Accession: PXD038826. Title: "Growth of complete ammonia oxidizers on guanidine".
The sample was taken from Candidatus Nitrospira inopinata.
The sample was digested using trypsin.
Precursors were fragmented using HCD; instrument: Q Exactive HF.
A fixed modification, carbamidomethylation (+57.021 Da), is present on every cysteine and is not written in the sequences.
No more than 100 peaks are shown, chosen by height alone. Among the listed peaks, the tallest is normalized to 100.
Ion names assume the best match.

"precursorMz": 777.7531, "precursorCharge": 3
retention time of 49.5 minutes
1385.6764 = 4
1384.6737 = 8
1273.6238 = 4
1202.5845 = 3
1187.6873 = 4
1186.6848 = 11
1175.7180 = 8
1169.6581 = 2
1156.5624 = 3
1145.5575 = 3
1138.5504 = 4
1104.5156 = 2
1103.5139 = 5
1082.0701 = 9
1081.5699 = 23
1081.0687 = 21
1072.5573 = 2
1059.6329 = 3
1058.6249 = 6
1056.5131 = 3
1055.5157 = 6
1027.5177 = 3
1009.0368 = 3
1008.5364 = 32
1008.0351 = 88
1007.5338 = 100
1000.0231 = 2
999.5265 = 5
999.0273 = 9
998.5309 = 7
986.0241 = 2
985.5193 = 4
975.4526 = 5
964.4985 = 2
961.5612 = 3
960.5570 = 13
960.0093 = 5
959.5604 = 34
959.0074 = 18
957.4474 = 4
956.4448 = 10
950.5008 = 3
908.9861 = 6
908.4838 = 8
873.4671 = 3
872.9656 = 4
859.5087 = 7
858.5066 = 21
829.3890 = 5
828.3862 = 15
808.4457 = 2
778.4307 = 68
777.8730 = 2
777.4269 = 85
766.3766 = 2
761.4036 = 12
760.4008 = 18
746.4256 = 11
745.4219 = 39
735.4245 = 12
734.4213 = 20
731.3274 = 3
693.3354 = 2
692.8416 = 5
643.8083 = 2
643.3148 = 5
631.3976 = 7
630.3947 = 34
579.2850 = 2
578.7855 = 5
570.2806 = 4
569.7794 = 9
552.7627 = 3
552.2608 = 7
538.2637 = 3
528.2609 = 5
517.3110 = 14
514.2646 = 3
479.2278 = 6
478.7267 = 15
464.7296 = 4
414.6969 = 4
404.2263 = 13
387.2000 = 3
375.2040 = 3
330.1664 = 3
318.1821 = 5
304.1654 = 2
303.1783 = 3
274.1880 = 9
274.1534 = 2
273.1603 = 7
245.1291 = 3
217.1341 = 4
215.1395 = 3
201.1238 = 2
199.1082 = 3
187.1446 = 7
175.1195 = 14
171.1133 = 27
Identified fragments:
m/z 175.1195: y1 +R
m/z 303.1783: y2 +Q
m/z 404.2263: y3 +T
m/z 517.3110: y4 +L
m/z 630.3947: y5 +L
m/z 745.4219: y6 +D
m/z 858.5066: y7 +I
m/z 959.5604: y8 +T
m/z 1058.6249: y9 +V
m/z 1186.6848: y10 +Q
m/z 808.4457: y14(2+)
m/z 872.9656: y15(2+) +E
m/z 908.4838: y16(2+) +A
m/z 959.0074: y17(2+) +T
m/z 1007.5338: y18(2+) +P
m/z 1081.0687: y19(2+) +F
m/z 171.1133: b2 +AV
m/z 318.1821: b3 +F
m/z 1145.5575: b11
m/z 1273.6238: b12 +Q
m/z 387.2000: y3-NH3
m/z 1169.6581: y10-NH3
m/z 950.5008: y17-NH3(2+)
m/z 998.5309: y18-H2O(2+)
m/z 187.1446: TI-CO internal
m/z 199.1082: PT internal
m/z 201.1238: VT internal
m/z 215.1395: TI internal
m/z 217.1341: FP-CO internal
m/z 245.1291: FP internal
m/z 330.1664: TID internal
m/z 631.3976: y5 13C
m/z 746.4256: y6 13C
m/z 859.5087: y7 13C
m/z 873.4671: y15(2+) 13C
m/z 908.9861: y16(2+) 13C
m/z 960.5570: y8 13C
m/z 961.5612: y8 13C2
m/z 999.0273: y18-H2O(2+) 13C
m/z 999.5265: y18-H2O(2+) 13C2
m/z 1000.0231: y18-H2O(2+) 13C3
m/z 1008.0351: y18(2+) 13C
m/z 1008.5364: y18(2+) 13C2
m/z 1009.0368: y18(2+) 13C3
m/z 1059.6329: y9 13C
m/z 1081.5699: y19(2+) 13C
m/z 1082.0701: y19(2+) 13C2
m/z 1187.6873: y10 13C
Candidate sequences: {"AVFPTAERASDQVTIDLLTQR": "high"}
Modified residues: none | Chemical formula: C101H167N29O34 | Calculated mass: 2330.2230 Da | Explained intensity: 60% | Cleavages seen: 16 of 20 | Protein: Ferritin/DPS domain-containing protein (NITINOP_1435, A0A0S4KTB6) | Measured neutral mass: 2330.237 Da | Stretches of unproven order: A1-V2, R8-D11